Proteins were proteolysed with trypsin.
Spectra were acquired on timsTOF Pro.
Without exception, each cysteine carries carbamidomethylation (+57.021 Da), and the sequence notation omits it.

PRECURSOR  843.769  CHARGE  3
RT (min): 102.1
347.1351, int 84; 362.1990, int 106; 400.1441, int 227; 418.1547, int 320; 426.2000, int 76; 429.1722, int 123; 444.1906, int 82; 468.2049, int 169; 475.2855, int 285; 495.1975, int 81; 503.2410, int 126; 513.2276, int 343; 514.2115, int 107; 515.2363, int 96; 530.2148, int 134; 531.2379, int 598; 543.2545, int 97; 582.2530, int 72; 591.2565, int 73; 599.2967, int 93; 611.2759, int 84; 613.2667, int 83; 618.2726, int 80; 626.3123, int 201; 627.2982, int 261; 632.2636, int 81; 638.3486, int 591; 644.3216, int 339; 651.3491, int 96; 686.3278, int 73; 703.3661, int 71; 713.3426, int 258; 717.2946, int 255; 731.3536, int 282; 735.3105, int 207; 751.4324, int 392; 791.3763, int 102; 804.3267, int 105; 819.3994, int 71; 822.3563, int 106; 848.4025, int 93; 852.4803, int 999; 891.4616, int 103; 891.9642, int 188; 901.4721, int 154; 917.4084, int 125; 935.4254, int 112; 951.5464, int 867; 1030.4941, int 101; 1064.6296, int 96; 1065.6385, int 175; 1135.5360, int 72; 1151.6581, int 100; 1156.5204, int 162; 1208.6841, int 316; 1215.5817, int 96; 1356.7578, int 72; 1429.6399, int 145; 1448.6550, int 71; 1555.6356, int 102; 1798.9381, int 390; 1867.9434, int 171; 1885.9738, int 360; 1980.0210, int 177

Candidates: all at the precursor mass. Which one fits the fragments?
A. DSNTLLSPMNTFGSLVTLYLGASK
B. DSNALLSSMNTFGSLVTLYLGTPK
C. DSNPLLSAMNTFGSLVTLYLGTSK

Option A. Looking at matched b and y ions, we get 15 for A, 0 for B and 0 for C.

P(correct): 0.99
Fragment ions: [(362.1990, "y_4"), (475.2855, "y_5 +L"), (638.3486, "y_6 +Y"), (751.4324, "y_7 +L"), (852.4803, "y_8 +T"), (951.5464, "y_9 +V"), (1064.6296, "y_10 +L"), (1151.6581, "y_11 +S"), (1208.6841, "y_12 +G"), (1798.9381, "y_17"), (1885.9738, "y_18 +S"), (418.1547, "b_4"), (531.2379, "b_5 +L"), (644.3216, "b_6 +L"), (731.3536, "b_7 +S"), (891.4616, "y_17-17(2+)"), (1867.9434, "y_18-18"), (400.1441, "b_4-18"), (513.2276, "b_5-18"), (514.2115, "b_5-17"), (626.3123, "b_6-18"), (627.2982, "b_6-17"), (713.3426, "b_7-18"), (1156.5204, "b_11-18"), (503.2410, "a_5"), (347.1351, "internal-MNT"), (444.1906, "internal-PMNT"), (591.2565, "internal-PMNTF"), (891.9642, "y_17-17(2+) 13C")]